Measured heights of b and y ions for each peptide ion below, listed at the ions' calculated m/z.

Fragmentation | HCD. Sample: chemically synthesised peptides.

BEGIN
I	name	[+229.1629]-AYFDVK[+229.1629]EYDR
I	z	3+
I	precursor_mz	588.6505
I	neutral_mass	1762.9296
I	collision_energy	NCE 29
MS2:
519.793/100 (y6++)
795.416/95 (b9++)
726.366/49 (b4)
175.119/37 (y1)
656.371/35 (b7++)
591.850/16 (b6++)
453.209/8 (y3)
732.372/8 (y9++)
737.903/8 (b8++)
577.306/3 (y7++)
290.146/2 (y2)
301.207/2 (b1)
464.271/2 (b2)
650.840/2 (y8++)
END

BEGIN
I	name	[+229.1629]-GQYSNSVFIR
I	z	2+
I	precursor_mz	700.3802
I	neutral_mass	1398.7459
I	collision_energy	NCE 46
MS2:
175.119/100 (y1)
415.250/70 (b2)
779.389/61 (b5)
866.421/46 (b6)
578.314/45 (b3)
287.192/35 (b1)
665.346/34 (b4)
288.203/13 (y2)
435.271/10 (y3)
621.372/10 (y5)
822.447/10 (y7)
965.489/8 (b7)
534.340/7 (y4)
985.510/6 (y8)
735.415/4 (y6)
END

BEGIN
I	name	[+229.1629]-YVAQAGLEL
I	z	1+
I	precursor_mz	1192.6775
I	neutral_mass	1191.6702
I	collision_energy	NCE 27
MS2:
691.398/100 (b4)
1061.583/100 (b8)
762.435/94 (b5)
932.540/88 (b7)
492.302/64 (b2)
563.339/60 (b3)
819.456/53 (b6)
393.234/33 (b1)
630.346/5 (y6)
701.383/3 (y7)
800.451/3 (y8)
502.287/2 (y5)
261.145/1 (y2)
END

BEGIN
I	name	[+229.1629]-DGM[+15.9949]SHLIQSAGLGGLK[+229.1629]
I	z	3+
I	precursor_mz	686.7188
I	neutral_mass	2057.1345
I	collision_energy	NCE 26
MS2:
603.403/100 (y4)
443.718/60 (b6++)
564.289/60 (b8++)
671.835/60 (b11++)
773.508/60 (y6)
376.276/40 (y1)
500.260/40 (b7++)
728.377/40 (b12++)
387.176/20 (b5++)
546.381/20 (y3)
607.805/20 (b9++)
643.324/20 (b10++)
756.888/20 (b13++)
844.545/20 (y7)
931.577/20 (y8)
1059.636/20 (y9)
END

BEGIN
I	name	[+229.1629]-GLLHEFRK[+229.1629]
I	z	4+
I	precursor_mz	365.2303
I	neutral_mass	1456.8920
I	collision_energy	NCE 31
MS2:
400.276/100 (b2)
473.277/89 (y5++)
404.748/62 (y4++)
513.360/53 (b3)
287.192/41 (b1)
340.226/40 (y3++)
315.854/31 (y5+++)
376.276/13 (y1)
529.819/11 (y6++)
325.713/7 (b4++)
390.234/5 (b5++)
266.692/2 (y2++)
353.548/2 (y6+++)
361.548/2 (b7+++)
391.243/1 (y7+++)
463.768/1 (b6++)
586.361/1 (y7++)
END

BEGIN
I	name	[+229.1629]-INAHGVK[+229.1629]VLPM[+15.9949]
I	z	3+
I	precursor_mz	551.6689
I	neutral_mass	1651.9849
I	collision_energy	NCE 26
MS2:
695.950/100 (b9++)
263.106/41 (y2)
639.408/21 (b8++)
589.874/9 (b7++)
361.711/4 (b5++)
376.190/4 (y3)
166.053/3 (y1)
333.200/3 (b4++)
528.334/3 (b3)
832.516/3 (y5)
411.245/2 (b6++)
665.393/2 (b4)
988.606/2 (y7)
416.762/1 (y5++)
END

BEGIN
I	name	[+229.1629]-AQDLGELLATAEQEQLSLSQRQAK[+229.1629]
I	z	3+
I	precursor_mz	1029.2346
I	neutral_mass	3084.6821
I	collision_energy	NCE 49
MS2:
544.293/100 (b3)
843.441/92 (b6)
714.398/39 (b5)
301.207/33 (b1)
956.525/31 (b7)
657.377/25 (b4)
429.266/22 (b2)
376.276/17 (y1)
447.313/11 (y2)
575.371/9 (y3)
1069.609/9 (b8)
430.269/4 (y5++)
1140.646/4 (b9)
1146.679/3 (y8)
731.473/2 (y4)
1259.763/2 (y9)
859.531/1 (y5)
1059.647/1 (y7)
1241.694/1 (b10)
1387.822/1 (y10)
1516.865/1 (y11)
END

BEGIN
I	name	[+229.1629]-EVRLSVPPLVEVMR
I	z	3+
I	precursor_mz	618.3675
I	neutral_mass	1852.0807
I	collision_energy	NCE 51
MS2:
175.119/100 (y1)
359.213/49 (b1)
457.287/46 (b6++)
505.813/44 (b7++)
307.695/35 (b3++)
554.340/35 (b8++)
843.476/31 (y7)
458.281/30 (b2)
405.228/26 (y3)
610.882/23 (b9++)
633.339/23 (y5)
940.528/18 (y8)
407.753/17 (b5++)
746.423/15 (y6)
534.270/12 (y4)
814.498/11 (b5)
203.118/9 (y3++)
306.159/9 (y2)
614.382/6 (b3)
660.416/6 (b10++)
END

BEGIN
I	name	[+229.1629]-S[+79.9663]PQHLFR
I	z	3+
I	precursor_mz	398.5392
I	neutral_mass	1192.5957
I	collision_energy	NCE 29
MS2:
435.271/100 (y3)
572.330/70 (y4)
286.669/69 (y4++)
399.224/52 (y6++)
397.169/51 (b1)
322.187/48 (y2)
622.280/34 (b3)
175.119/26 (y1)
380.173/24 (b4++)
700.389/7 (y5)
436.715/5 (b5++)
759.339/3 (b4)
END

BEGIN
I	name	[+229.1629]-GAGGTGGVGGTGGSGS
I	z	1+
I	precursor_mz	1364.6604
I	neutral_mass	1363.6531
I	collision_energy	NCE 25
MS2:
786.431/100 (b8)
1001.521/40 (b11)
843.452/31 (b9)
573.319/24 (b5)
1259.618/23 (b15)
630.341/20 (b6)
1007.439/20 (y14)
1202.596/18 (b14)
1058.543/16 (b12)
1115.564/16 (b13)
900.474/14 (b10)
792.348/11 (y11)
1078.476/11 (y15)
415.250/10 (b3)
472.272/9 (b4)
358.229/8 (b2)
579.237/8 (y8)
END

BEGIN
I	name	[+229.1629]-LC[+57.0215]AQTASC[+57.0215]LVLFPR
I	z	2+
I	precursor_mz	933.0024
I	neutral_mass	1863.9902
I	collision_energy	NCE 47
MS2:
175.119/100 (y1)
343.254/97 (b1)
503.285/78 (b2)
272.172/66 (y2)
702.381/60 (b4)
574.322/45 (b3)
803.428/37 (b5)
961.497/23 (b7)
874.465/22 (b6)
419.240/19 (y3)
1121.528/13 (b8)
631.393/8 (y5)
1062.576/7 (y9)
744.477/6 (y6)
991.539/4 (y8)
1234.612/3 (b9)
END

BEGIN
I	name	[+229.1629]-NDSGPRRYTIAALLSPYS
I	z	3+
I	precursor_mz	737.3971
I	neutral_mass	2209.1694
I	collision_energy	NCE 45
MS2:
459.240/100 (b2)
269.113/33 (y2)
730.894/28 (b11++)
766.413/25 (b12++)
366.166/22 (y3)
344.213/15 (b1)
695.375/13 (b10++)
603.294/10 (b4)
546.272/8 (b3)
822.955/8 (b13++)
638.833/7 (b9++)
506.778/5 (b7++)
106.050/3 (y1)
428.727/3 (b6++)
453.198/3 (y4)
879.497/3 (b14++)
679.366/2 (y6)
856.447/2 (b6)
END

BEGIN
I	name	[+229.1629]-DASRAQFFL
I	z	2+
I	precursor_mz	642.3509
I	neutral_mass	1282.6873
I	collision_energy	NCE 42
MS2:
939.505/100 (y8)
345.197/68 (b1)
416.234/66 (b2)
503.266/64 (b3)
279.170/48 (y2)
330.187/48 (b4++)
730.405/40 (b5)
429.735/38 (b6++)
365.706/16 (b5++)
576.804/14 (b8++)
132.102/10 (y1)
868.468/10 (y7)
781.436/9 (y6)
858.463/9 (b6)
1005.531/7 (b7)
659.367/6 (b4)
END

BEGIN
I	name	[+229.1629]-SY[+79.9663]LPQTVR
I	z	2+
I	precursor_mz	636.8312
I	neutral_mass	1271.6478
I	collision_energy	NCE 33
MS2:
175.119/100 (y1)
673.316/58 (b3)
375.235/38 (y3)
317.202/33 (b1)
898.427/31 (b5)
600.346/23 (y5)
274.187/17 (y2)
560.232/11 (b2)
1098.543/7 (b7)
713.430/6 (y6)
999.475/6 (b6)
956.460/5 (y7)
770.369/4 (b4)
478.734/3 (y7++)
503.294/3 (y4)
END